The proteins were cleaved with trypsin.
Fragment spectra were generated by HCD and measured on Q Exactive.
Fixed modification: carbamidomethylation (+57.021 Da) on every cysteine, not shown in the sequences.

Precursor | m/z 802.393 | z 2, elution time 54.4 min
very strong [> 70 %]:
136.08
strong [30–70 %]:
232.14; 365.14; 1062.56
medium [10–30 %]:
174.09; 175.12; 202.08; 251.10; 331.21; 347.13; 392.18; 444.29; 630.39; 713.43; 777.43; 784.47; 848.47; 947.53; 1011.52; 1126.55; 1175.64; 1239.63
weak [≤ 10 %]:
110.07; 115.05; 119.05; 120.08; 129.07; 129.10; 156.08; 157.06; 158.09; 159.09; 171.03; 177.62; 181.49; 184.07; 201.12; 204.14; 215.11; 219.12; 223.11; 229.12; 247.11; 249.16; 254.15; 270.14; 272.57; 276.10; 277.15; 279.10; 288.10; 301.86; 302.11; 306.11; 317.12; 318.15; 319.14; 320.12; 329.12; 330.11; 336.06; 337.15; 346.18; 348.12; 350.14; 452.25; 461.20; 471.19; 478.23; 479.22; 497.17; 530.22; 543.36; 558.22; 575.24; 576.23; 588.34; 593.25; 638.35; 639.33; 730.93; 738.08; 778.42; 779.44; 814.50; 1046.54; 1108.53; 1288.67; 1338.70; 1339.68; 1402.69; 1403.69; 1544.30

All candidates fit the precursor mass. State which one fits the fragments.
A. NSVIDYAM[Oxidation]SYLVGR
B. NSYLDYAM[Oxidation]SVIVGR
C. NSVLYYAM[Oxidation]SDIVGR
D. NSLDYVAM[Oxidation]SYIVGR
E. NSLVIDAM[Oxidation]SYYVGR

B fits best. Totals of matched b and y ions: 6 for A, 16 for B, 6 for C, 8 for D and 5 for E.

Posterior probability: 99%
Labelled peaks: y1 (175.12), y2 (232.14), y3 (331.21), y4 (444.29), y5 (543.36), y6 (630.39), y7 (777.43), y8 (848.47), y9 (1011.52), y10 (1126.55), y11 (1239.63), y12 (1402.69), b2 (202.08), b3 (365.14), b4 (478.23), b5 (593.25), y1-NH3 (158.09), y2-NH3 (215.11), y7-CH4SO (713.43), y8-CH4SO (784.47), y9-CH4SO (947.53), y10-CH4SO (1062.56), y10-H2O (1108.53), y11-CH4SO (1175.64), y12-CH4SO (1338.70), b2-H2O (184.07), b3-H2O (347.13), b3-NH3 (348.12), b4-NH3 (461.20), b5-H2O (575.24), b5-NH3 (576.23), a2 (174.09), a3 (337.15), int(LD-CO) (201.12), int(SY-CO) (223.11), int(LD) (229.12), int(YL-CO) (249.16), int(SY) (251.10), int(YL) (277.15), int(DY) (279.10), int(AM[Oxidation]S-H2O) (288.10), int(AM[Oxidation]S) (306.11), int(DYA) (350.14), int(YLD) (392.18), int(SYLD) (479.22), Y immonium (136.08), y12 13C (1403.69)